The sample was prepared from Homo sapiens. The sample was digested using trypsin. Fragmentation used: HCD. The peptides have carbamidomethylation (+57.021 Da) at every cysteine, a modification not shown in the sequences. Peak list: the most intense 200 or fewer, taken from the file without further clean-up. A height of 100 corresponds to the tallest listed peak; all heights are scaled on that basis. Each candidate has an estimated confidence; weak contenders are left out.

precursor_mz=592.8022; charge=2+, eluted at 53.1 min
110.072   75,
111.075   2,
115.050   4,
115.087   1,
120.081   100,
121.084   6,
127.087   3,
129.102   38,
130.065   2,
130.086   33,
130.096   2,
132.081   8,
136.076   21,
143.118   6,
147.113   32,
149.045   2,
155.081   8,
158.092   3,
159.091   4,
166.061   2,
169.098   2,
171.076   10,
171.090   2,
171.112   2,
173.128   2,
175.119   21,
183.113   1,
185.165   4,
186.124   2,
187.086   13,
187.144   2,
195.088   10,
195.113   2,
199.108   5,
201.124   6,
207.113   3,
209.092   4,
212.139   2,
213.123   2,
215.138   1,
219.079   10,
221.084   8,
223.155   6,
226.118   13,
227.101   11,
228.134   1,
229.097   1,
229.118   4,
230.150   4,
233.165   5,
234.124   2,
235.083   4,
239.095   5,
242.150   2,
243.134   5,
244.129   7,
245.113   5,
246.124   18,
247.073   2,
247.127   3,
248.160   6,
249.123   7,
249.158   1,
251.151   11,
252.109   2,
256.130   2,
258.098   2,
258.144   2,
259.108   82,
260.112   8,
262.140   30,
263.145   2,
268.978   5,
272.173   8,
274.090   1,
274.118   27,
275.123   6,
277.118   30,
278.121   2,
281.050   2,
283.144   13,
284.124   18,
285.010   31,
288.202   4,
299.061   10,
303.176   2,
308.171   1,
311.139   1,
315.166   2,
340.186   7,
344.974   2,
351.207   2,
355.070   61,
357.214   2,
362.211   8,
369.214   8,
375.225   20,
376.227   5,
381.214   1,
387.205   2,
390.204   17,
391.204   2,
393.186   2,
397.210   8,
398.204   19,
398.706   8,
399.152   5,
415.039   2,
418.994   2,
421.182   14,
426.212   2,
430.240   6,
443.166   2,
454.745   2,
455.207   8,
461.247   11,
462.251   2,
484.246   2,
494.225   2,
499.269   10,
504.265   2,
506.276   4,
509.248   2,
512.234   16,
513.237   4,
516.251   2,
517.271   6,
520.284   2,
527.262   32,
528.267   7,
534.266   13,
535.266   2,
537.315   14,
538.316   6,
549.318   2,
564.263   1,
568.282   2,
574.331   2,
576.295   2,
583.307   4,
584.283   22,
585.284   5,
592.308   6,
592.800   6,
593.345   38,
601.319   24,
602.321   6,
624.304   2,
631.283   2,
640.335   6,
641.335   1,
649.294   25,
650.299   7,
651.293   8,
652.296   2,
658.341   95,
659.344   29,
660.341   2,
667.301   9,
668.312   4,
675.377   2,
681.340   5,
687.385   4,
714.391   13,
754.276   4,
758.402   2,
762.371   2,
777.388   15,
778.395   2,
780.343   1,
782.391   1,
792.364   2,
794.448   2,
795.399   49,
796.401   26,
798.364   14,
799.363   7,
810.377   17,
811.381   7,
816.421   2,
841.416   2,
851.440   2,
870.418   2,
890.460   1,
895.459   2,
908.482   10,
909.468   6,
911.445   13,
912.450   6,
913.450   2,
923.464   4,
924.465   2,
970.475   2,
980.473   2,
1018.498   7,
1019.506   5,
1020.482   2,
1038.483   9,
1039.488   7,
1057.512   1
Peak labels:
* 147.113 = y1 +K
* 262.140 = y2 +D
* 375.225 = y3 +L
* 504.265 = y4 +E
* 601.319 = y5 +P
* 658.341 = y6 +G
* 795.399 = y7 +H
* 398.204 = y7^2
* 908.482 = y8 +L
* 454.745 = y8^2
* 277.118 = b2 +[Acetyl]-SF
* 390.204 = b3 +L
* 527.262 = b4 +H
* 584.283 = b5 +G
* 681.340 = b6 +P
* 810.377 = b7 +E
* 923.464 = b8 +L
* 1038.483 = b9 +D
* 129.102 = y1-H2O
* 130.086 = y1-NH3
* 244.129 = y2-H2O
* 245.113 = y2-NH3
* 357.214 = y3-H2O
* 583.307 = y5-H2O
* 640.335 = y6-H2O
* 777.388 = y7-H2O
* 259.108 = b2-H2O
* 509.248 = b4-H2O
* 792.364 = b7-H2O
* 1020.482 = b9-H2O
* 249.123 = a2
* 362.211 = a3
* 499.269 = a4
* 592.800 = prec^2
* 127.087 = GP-CO internal
* 155.081 = GP internal
* 195.088 = HG internal
* 199.108 = PE-CO internal
* 201.124 = LD-CO internal
* 209.092 = PE-H2O internal
* 215.138 = EL-CO internal
* 223.155 = LH-CO internal
* 227.101 = PE internal
* 229.118 = LD internal
* 243.134 = EL internal
* 251.151 = LH internal
* 284.124 = GPE internal
* 308.171 = LHG internal
* 340.186 = PEL internal
* 397.210 = GPEL internal
* 421.182 = HGPE internal
* 110.072 = imm(H)
* 120.081 = imm(F)
* 111.075 = imm(H) 13C
* 121.084 = imm(F) 13C
* 260.112 = b2-H2O 13C
* 263.145 = y2 13C
* 278.121 = b2 13C
* 376.227 = y3 13C
* 391.204 = b3 13C
* 398.706 = y7^2 13C
* 528.267 = b4 13C
* 585.284 = b5 13C
* 602.321 = y5 13C
* 641.335 = y6-H2O 13C
* 659.344 = y6 13C
* 660.341 = y6 13C2
* 778.395 = y7-H2O 13C
* 796.401 = y7 13C
* 811.381 = b7 13C
* 924.465 = b8 13C
* 1039.488 = b9 13C
Proposed peptide: [Acetyl]-SFLHGPELDK
Probability: 99%
PTMs: acetylation on the N-terminus
Intensity explained: 59%
Bond coverage: 8 of 9
From protein: CD70 antigen (CD70, P32970)
Residues: 84-93
Residues whose order the peaks leave open: S1-F2